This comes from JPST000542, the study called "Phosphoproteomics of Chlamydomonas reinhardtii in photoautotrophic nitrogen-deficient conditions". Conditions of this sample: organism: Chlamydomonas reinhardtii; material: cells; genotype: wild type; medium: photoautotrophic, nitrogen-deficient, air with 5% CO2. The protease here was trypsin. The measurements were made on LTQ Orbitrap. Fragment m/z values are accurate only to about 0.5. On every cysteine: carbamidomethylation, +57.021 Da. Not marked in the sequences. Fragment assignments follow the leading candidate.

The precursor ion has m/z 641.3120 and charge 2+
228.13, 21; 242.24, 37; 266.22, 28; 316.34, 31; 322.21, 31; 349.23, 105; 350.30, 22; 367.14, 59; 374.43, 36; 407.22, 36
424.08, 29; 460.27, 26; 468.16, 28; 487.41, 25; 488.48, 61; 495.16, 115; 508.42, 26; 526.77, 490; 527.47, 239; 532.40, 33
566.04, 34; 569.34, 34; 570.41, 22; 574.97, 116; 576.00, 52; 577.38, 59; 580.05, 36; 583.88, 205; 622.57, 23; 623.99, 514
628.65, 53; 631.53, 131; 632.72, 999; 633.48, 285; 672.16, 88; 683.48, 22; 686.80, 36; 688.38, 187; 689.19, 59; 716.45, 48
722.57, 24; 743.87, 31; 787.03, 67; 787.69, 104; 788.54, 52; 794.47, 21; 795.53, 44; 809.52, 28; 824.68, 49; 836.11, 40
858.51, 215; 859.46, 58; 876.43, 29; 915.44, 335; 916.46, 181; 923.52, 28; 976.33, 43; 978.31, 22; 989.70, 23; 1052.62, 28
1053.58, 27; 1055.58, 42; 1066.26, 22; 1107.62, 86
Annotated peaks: b3-18 at 349.23 | b3 at 367.14 | b4-17 at 407.22 | b4 at 424.08 | y4 at 488.48 | b5 at 495.16 | y10(2+) at 526.77 | y11-18(2+) at 574.97 | b6-17 at 577.38 | y11(2+) at 583.88 | precursor-18(2+) at 632.72 | y6 at 688.38 | y6+i at 689.19 | y7 at 787.69 | y7+i at 788.54 | b8 at 794.47 | y8 at 858.51 | y8+i at 859.46 | y9 at 915.44 | y9+i at 916.46 | b9 at 923.52 | b10-18 at 976.33 | y10 at 1052.62 | b11 at 1107.62
Possible identities: {"DNHGAVAEEALR": "confident"}
Mods: none; Monoisotopic mass: 1280.6109 Da; Mass error: -1.2 ppm; Share of listed intensity explained: 60%; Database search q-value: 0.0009; Neutral mass: 1280.609 Da; Residues the ladder does not order: A7-E8, A10-L11